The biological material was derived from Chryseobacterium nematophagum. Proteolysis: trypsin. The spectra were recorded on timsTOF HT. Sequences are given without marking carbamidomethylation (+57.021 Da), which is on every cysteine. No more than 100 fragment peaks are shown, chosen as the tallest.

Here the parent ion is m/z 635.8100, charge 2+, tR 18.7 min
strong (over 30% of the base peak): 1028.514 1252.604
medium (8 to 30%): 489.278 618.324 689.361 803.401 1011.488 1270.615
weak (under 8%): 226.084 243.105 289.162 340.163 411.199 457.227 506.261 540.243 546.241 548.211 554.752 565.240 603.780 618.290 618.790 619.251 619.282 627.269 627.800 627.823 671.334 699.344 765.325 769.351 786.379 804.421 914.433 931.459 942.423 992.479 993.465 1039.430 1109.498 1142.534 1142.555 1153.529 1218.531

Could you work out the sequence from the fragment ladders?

The precursor ion at m/z 635.8100 carries charge 2+, so its neutral mass is 1269.605 Da.

y series, C-terminal residue first, counted from water plus a proton (19.018):
y2 289.162: +270.144 = perhaps N + R (order unknown)
y4 489.278: +200.116 = perhaps L/I + S, or T + V (order unknown)
y5 618.324: +129.046 = E
y6 689.361: +71.037 = A
y7 803.401: +114.040 = N
y8 931.459: +128.058 = Q
y9 1028.514: +97.055 = P
y10 1142.555: +114.041 = N
Last y ion to MH+: 128.06 = Q

The steps fix QNPQNAE(200.116 Da)(270.144 Da), where a mass stands for residues that they leave open.

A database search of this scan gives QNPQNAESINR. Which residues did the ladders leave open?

- SI: calculated 200.116, observed 200.116
- NR: calculated 270.144, observed 270.144
Calculated mass 1269.606 Da; observed 1269.605 Da.

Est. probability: 99%
Peak labels: 289.162 is y2 +NR, 489.278 is y4 +SI, 618.324 is y5 +E, 689.361 is y6 +A, 803.401 is y7 +N, 931.459 is y8 +Q, 1028.514 is y9 +P, 1142.555 is y10 +N, 340.163 is b3 +QNP, 786.379 is y7-NH3, 914.433 is y8-NH3, 457.227 is y8-H2O++, 1011.488 is y9-NH3, 226.084 is b2-NH3, 565.240 is b5-NH3, 1270.615 is prec, 411.199 is internal PQNA, 540.243 is internal PQNAE, 627.269 is internal PQNAES